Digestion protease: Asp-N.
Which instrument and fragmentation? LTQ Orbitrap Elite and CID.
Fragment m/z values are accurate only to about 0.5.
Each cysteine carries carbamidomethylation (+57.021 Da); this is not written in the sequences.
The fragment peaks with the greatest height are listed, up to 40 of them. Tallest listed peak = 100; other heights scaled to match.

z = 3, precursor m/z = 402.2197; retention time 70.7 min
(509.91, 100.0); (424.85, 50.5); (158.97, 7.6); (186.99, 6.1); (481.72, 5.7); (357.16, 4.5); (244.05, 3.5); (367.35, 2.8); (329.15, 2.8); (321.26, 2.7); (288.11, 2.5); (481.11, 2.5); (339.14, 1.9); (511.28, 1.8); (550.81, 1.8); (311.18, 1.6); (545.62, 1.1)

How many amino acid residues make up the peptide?
Residue count: 11.

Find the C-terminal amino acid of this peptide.
That is arginine (R).

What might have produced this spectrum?
DAGLGARFELR
Estimated probability: 99%
Could also be: nothing close

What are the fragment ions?
509.91: y9++; 424.85: y7++; 158.97: a2; 186.99: b2; 357.16: b4; 244.05: b3; 329.15: a4; 288.11: y2; 481.11: y8++